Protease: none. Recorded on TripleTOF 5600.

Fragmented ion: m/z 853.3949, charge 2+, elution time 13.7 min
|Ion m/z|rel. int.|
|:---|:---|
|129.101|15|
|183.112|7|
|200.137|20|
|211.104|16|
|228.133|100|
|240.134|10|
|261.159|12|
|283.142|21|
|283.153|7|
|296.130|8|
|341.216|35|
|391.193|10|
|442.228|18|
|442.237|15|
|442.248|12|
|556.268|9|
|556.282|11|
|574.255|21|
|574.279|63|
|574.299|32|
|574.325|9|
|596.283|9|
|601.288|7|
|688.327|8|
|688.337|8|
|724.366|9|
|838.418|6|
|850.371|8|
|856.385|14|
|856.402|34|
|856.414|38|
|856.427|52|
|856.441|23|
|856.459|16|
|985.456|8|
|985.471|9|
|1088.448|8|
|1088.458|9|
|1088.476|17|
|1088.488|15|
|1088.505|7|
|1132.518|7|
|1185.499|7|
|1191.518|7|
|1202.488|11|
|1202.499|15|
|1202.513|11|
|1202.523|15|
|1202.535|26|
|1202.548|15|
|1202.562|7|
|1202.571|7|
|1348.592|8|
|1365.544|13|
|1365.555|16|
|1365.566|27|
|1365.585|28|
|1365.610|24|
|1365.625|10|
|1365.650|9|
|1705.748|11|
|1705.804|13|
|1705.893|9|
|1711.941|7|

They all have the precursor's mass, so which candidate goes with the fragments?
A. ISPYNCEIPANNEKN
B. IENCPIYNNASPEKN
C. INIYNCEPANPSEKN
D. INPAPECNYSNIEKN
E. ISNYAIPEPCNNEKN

C, sequence INIYNCEPANPSEKN.

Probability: 0.99
Marked peaks: 200.137: a2 | 211.104: b2-NH3 | 228.133: b2 | 261.159: y2 | 283.142: int. PAN | 341.216: b3 | 442.228: int. PSEK | 556.268: y5-H2O | 574.279: y5 | 601.288: b5-NH3 | 688.327: y6 | 838.418: y8-H2O | 850.371: b7 | 856.414: y8 | 985.456: y9 | 1088.476: y10 | 1132.518: b10 | 1185.499: y11-NH3 | 1202.513: y11 | 1365.566: y12